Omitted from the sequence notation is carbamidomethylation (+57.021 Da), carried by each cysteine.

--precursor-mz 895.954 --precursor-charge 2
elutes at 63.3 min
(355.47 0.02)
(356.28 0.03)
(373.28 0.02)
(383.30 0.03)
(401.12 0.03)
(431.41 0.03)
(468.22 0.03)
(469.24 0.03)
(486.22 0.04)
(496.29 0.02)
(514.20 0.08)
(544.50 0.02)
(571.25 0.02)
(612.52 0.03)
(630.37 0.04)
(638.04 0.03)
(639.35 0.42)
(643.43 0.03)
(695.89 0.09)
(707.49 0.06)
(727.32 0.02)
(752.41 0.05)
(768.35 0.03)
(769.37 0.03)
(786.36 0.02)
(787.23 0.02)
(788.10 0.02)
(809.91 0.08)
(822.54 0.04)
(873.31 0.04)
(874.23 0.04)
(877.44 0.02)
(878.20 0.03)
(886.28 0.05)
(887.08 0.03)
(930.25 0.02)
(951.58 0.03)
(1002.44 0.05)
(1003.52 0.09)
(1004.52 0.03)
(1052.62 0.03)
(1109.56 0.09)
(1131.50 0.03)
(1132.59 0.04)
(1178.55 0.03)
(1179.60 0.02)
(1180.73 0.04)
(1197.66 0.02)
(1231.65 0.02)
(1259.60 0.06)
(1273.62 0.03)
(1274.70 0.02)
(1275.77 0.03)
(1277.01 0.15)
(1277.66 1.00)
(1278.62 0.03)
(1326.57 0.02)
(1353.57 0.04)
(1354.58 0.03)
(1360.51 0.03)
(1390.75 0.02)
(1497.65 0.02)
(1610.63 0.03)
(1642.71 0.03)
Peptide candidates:
1. GDDLLPAGTEDYIHIR[Label:13C(6)]: secure, 99%
Modifications: a heavy SILAC label on R16 | Formula: C72[13C]6H121N21O27 | Bonds covered: 11 of 15 | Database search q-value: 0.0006 | Neutral mass: 1789.893 Da | Order not fixed by the main ion series: G1-D2, T9-D11, I15-R16
Fragment matches: y3 +HIR[Label:13C(6)] = 431.41; y4 +I = 544.50; y5 +Y = 707.49; y8 +TED = 1052.62; y9 +G = 1109.56; y10 +A = 1180.73; y11 +P = 1277.66; y11++ = 639.35; y12 +L = 1390.75; y12++ = 695.89; y13++ +L = 752.41; y14++ +D = 809.91; b4 = 401.12; b5 +L = 514.20; b13 = 1360.51; b14 +H = 1497.65; y11-H2O = 1259.60; b4-H2O = 383.30; b5-H2O = 496.29; a5 = 486.22; y11 iso1 = 1278.62

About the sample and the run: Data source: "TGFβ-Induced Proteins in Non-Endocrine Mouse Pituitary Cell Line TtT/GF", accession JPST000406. The sample originates from Mus musculus. Sample details: strain: TtT/GF; material: cultured cells; silac mix: vehicle (light) and SB431542 TGFβ receptor I inhibitor (heavy); fraction: fraction 2. Enzyme: trypsin. Mass spectrometer: LTQ Orbitrap. Expect fragment mass errors of up to 0.5 m/z.